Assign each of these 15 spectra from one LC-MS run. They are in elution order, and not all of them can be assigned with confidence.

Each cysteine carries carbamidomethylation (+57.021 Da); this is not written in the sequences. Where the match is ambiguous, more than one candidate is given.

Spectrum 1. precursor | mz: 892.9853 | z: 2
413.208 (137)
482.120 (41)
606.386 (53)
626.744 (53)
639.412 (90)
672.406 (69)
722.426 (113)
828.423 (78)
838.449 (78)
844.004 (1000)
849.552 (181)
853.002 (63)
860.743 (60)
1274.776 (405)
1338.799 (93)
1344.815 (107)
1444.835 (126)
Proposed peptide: TNKS(ph)PEAKPLPGKLPK
Match confidence: good, 90%
Residues whose order the peaks leave open: T1-S4, P5-K8, P9-L10, P11-K16
Interpreted peaks:
y6	639.412
y8	849.552
y12	1274.776
y13-H3PO4^2	672.406
b4-H3PO4	413.208
b8-H3PO4	838.449
b14-H3PO4^2	722.426
precursor-H3PO4^2	844.004

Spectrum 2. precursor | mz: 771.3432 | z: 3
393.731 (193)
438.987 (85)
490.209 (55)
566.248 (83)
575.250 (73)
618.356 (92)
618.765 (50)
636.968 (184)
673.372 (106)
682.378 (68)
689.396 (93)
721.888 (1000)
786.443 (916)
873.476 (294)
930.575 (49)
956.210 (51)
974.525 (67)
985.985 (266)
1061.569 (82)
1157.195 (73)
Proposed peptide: SSS(ph)PGAGGGHSTSTSTSPATTLQR
Match confidence: tentative, 50%
Competing matches: S(ph)SSPGAGGGHSTSTSTSPATTLQR, speculative, 20%; SS(ph)SPGAGGGHSTSTSTSPATTLQR, speculative, 10%
Too few site-determining ions to place the modification firmly.
Interpreted peaks (best match):
y5	618.356
y6	689.396
y7	786.443
y7^2	393.731
y8	873.476
y9	974.525
y10	1061.569
y21^2	985.985

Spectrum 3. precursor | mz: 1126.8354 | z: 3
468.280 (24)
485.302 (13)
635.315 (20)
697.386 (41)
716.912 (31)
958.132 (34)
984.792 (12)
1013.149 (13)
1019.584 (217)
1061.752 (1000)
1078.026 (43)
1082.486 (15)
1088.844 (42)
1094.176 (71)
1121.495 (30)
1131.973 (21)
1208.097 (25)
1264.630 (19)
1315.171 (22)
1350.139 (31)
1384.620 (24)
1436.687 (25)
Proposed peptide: S(ph)LENETLNKEEDCHS(ph)PTSKPPKPDQPLK
Match confidence: speculative, 35%
Competing matches: SLENET(ph)LNKEEDCHS(ph)PTSKPPKPDQPLK, speculative, 15%
Too few site-determining ions to place the modification firmly.
Interpreted peaks (best match):
y4	485.302
y6	697.386
y9	1019.584
y13^2	716.912
y4-NH3	468.280
b12-H3PO4	1384.620
precursor-H3PO4^3	1094.176

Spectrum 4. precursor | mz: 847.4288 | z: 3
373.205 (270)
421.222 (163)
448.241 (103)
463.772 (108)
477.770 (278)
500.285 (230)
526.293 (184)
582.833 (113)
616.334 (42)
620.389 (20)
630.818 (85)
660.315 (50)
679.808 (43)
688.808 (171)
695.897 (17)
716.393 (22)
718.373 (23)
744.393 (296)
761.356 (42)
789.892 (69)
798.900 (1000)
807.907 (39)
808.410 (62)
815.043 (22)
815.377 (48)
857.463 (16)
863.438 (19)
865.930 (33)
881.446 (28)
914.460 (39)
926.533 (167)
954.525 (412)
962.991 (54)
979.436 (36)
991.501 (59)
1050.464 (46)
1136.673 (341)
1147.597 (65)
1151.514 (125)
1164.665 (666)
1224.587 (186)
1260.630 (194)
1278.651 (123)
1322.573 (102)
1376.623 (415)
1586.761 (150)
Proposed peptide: RPGHPAQPLPLPQTASS(ph)PQPQQK
Match confidence: fair, 80%
Competing matches: RPGHPAQPLPLPQTAS(ph)SPQPQQK, speculative, 20%
Too few site-determining ions to place the modification firmly.
Interpreted peaks (best match):
y4	500.285
y8	979.436
y9	1050.464
y10	1151.514
y12	1376.623
y12^2	688.808
y14	1586.761
y17^2	962.991
b4	448.241
b6	616.334
b7	744.393
b8^2	421.222
b9	954.525
b9^2	477.770
b10^2	526.293
b11	1164.665
b11^2	582.833
y8-H3PO4	881.446
y12-H3PO4	1278.651
y12-H2O^2	679.808
a7	716.393
a9	926.533
a11	1136.673

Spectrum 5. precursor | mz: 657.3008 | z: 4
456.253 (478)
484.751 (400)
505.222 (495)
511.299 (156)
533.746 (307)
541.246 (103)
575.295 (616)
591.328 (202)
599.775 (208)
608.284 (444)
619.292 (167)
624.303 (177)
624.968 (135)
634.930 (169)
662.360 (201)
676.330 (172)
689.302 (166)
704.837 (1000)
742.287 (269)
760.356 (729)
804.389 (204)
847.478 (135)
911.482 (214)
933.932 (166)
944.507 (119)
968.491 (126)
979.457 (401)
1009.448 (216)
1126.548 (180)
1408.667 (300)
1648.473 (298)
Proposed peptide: KAPAS(ph)PGAGSDAQGPQFGWDHSLHK
Match confidence: good, 90%
Residues whose order the peaks leave open: K1-G7, G9-D11, A12-Q13, P15-Q16, G18-K25
Interpreted peaks:
y8	979.457
y9	1126.548
y11^2	676.330
y12	1408.667
y12^2	704.837
y14^2	804.389
y17^2	933.932
b7	689.302
y10-NH3^2	619.292
y13-NH3^2	760.356
b7-H3PO4	591.328
b8-H3PO4	662.360

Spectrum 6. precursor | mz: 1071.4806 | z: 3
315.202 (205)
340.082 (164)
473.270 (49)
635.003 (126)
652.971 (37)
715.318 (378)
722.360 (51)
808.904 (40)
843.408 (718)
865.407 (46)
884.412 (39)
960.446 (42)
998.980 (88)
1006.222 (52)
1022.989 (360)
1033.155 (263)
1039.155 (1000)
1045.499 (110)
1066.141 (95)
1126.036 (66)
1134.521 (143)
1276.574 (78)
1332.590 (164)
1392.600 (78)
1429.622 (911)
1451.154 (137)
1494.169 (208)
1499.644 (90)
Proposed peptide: KSSFNVSDVARPEAAGS(ph)PPEEGGCTEGTPAK
Match confidence: tentative, 55%
Interpreted peaks:
y3	315.202
y5	473.270
y13	1332.590
y14	1429.622
y14^2	715.318
b8	865.407
b16^2	808.904
b17-H3PO4^2	843.408

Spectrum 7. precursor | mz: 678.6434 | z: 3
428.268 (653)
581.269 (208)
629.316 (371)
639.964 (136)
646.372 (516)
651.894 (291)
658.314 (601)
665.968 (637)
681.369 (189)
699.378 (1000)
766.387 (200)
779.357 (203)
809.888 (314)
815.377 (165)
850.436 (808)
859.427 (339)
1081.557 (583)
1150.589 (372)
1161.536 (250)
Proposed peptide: AM(ox)VSPFHSPPST(ph)PSSPGVR
Match confidence: tentative, 45%
Competing matches: AM(ox)VSPFHSPPS(ph)TPSSPGVR, speculative, 20%; AM(ox)VSPFHS(ph)PPSTPSSPGVR, speculative, 15%; AM(ox)VSPFHSPPSTPSS(ph)PGVR, speculative, 10%
Too few site-determining ions to place the modification firmly.
Interpreted peaks (best match):
y4	428.268
y7	699.378
y11	1161.536
y11^2	581.269
y15^2	815.377
y7-H2O	681.369
y12-H3PO4	1150.589
y15-H3PO4^2	766.387
y17-H3PO4^2	859.427

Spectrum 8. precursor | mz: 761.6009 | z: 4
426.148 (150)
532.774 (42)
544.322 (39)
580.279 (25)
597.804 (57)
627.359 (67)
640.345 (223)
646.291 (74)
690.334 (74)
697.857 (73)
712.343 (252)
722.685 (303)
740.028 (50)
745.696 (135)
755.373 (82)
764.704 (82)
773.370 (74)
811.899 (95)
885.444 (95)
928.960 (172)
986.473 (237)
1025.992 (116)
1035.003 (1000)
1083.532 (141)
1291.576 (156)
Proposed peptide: DFYLATS(ph)PPDSFLDDHHLTRPHPER
Match confidence: tentative, 55%
Competing matches: DFY(ph)LATSPPDSFLDDHHLTRPHPER, speculative, 20%; DFYLAT(ph)SPPDSFLDDHHLTRPHPER, speculative, 10%
Too few site-determining ions to place the modification firmly.
Interpreted peaks (best match):
y10^2	640.345
y11^2	697.857
y12^2	755.373
y13^2	811.899
y14^2	885.444
y15^2	928.960
y16^2	986.473
y17^2	1035.003
y17^3	690.334
y18^2	1083.532
y18^3	722.685
y17-H2O^2	1025.992

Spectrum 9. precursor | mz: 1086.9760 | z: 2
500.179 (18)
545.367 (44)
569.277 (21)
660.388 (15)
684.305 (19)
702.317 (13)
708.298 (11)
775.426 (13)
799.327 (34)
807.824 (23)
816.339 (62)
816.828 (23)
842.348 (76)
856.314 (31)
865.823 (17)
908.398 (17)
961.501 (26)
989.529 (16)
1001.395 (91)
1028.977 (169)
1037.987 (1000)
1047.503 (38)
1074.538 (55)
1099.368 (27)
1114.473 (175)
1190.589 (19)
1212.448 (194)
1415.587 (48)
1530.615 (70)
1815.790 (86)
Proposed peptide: RGTGQSDDS(ph)DIWDDTALIK
Match confidence: tentative, 55%
Competing matches: RGTGQS(ph)DDSDIWDDTALIK, speculative, 25%; RGT(ph)GQSDDSDIWDDTALIK, speculative, 5%
Too few site-determining ions to place the modification firmly.
Interpreted peaks (best match):
y5	545.367
y6	660.388
y7	775.426
y8	961.501
b7	702.317
b10	1099.368
b11	1212.448
b6-H2O	569.277
b7-H2O	684.305
b8-H2O	799.327
b10-H3PO4	1001.395
b11-H3PO4	1114.473
b13-H3PO4	1415.587
b13-H3PO4^2	708.298
b14-H3PO4	1530.615
b15-H3PO4^2	816.339
b15-H2O^2	856.314
b17-H3PO4	1815.790
b17-H3PO4^2	908.398
precursor-H3PO4^2	1037.987

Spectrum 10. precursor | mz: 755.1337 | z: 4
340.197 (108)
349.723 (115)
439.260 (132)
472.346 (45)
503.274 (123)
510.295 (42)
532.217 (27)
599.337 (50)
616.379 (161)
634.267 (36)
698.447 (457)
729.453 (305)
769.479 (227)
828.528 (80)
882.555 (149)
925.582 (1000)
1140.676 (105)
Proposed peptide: IKEEVLS(ph)ESEAENQQAGAAALAPEIVIK
Match confidence: speculative, 30%
Competing matches: IKEEVLSES(ph)EAENQQAGAAALAPEIVIK, speculative, 25%
Too few site-determining ions to place the modification firmly.
Interpreted peaks (best match):
y4	472.346
y6	698.447
y6^2	349.723
y7	769.479
y8	882.555
b5	599.337

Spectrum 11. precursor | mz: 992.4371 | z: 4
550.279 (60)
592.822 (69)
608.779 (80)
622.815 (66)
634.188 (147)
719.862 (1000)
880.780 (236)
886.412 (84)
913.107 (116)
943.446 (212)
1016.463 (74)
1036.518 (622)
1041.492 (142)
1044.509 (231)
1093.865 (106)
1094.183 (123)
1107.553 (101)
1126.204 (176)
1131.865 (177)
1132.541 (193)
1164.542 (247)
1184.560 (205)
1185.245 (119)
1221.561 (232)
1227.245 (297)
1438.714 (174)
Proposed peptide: (ac)-M(ox)ESADFYEAEPRPPMSSHLQS(ph)PPHAPSSAAFGFPR
Match confidence: speculative, 25%
Competing matches: (ac)-M(ox)ESADFY(ph)EAEPRPPMSSHLQSPPHAPSSAAFGFPR, speculative, 15%; (ac)-M(ox)ES(ph)ADFYEAEPRPPMSSHLQSPPHAPSSAAFGFPR, speculative, 5%
Too few site-determining ions to place the modification firmly.
Interpreted peaks (best match):
y10	1036.518
y11	1107.553
y12^2	622.815
y14	1438.714
y14^2	719.862

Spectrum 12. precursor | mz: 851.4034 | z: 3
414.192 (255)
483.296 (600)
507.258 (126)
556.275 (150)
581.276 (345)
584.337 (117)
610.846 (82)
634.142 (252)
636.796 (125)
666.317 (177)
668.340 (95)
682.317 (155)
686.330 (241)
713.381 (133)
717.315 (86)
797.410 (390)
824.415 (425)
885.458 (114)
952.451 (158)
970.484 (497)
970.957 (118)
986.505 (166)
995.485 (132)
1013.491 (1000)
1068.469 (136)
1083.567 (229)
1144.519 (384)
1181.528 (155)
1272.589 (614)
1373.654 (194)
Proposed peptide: SSVSHSVLSEMQVIEQETPVS(ph)AK
Match confidence: good, 90%
Residues whose order the peaks leave open: S1-L8, S9-E10, E15-E17, P19-K23
Interpreted peaks:
y5	581.276
y6	682.317
y9	1068.469
y10	1181.528
b8	797.410
b10	1013.491
b10^2	507.258
b11	1144.519
b12	1272.589
b12^2	636.796
b13^2	686.330
y5-H3PO4	483.296
y6-H3PO4	584.337
y7-H3PO4	713.381
y9-H3PO4	970.484
y10-H3PO4	1083.567
b7-H2O	666.317
b10-H2O	995.485

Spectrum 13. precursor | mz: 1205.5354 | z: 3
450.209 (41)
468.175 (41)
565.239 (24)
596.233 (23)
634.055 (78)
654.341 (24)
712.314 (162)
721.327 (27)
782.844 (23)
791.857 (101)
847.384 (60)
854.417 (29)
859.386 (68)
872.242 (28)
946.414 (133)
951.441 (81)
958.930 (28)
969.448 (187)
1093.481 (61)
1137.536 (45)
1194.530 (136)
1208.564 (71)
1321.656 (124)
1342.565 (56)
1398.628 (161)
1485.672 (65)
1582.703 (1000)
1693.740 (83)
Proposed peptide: EKPEEIQDPAALTS(ph)DAEQPSGFTFSFFDSDTK
Match confidence: fair, 65%
Competing matches: EKPEEIQDPAALT(ph)SDAEQPSGFTFSFFDSDTK, speculative, 25%
Too few site-determining ions to place the modification firmly.
Interpreted peaks (best match):
y5	565.239
y6	712.314
y7	859.386
y8	946.414
y9	1093.481
y10	1194.530
y12	1398.628
y13	1485.672
y14	1582.703
y14^2	791.857
b7	854.417
b8	969.448
b10	1137.536
b11	1208.564
b12	1321.656
y14-H2O^2	782.844
y15-NH3	1693.740
y15-NH3^2	847.384
b8-H2O	951.441

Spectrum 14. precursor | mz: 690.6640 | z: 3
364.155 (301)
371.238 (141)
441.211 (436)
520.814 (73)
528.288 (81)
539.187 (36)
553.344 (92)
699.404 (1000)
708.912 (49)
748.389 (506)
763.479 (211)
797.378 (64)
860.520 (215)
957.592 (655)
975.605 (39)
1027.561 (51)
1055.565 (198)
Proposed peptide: SFELPPYT(ph)PPPILS(ph)PVR
Match confidence: fair, 80%
Competing matches: SFELPPY(ph)TPPPILS(ph)PVR, speculative, 10%
Too few site-determining ions to place the modification firmly.
Interpreted peaks (best match):
y3	371.238
y9	1055.565
y9^2	528.288
y13^2	797.378
b3	364.155
y5-H3PO4	553.344
y7-H3PO4	763.479
y9-H3PO4	957.592
y13-H3PO4^2	748.389
internal-PPYT(ph)	539.187

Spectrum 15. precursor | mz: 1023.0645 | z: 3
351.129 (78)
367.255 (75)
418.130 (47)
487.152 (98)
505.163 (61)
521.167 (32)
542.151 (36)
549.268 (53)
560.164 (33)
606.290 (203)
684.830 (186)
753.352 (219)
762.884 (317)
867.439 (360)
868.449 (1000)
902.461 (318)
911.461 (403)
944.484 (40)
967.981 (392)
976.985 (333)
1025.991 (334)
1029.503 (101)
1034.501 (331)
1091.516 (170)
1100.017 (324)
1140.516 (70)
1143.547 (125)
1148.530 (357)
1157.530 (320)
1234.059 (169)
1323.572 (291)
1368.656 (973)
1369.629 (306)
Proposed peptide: MEDS(ph)MDMDMS(ph)PLRPQNYLFGCELK
Match confidence: good, 90%
Residues whose order the peaks leave open: M1-L12, P14-Q15, Y17-L18, C21-K24
Interpreted peaks:
y4	549.268
y5	606.290
y6	753.352
y8	1029.503
y9	1143.547
y11	1368.656
y11^2	684.830
y12^2	762.884
y15-H3PO4^2	902.461
y16-H3PO4^2	967.981
y19-H3PO4^2	1148.530

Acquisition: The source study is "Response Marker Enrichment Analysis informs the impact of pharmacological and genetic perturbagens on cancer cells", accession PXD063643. Source organism: Homo sapiens. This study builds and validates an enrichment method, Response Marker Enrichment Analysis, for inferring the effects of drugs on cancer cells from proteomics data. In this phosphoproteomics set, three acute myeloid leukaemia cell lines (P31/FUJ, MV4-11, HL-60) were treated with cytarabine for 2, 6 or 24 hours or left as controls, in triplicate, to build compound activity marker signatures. Recorded for this sample: strain: MV4-11; material: acute myeloid leukaemia cell line cells; health: acute myeloid leukaemia; extract: phosphopeptide enrichment (TiO2). Protease for the digest: trypsin. The spectra were recorded on Q Exactive.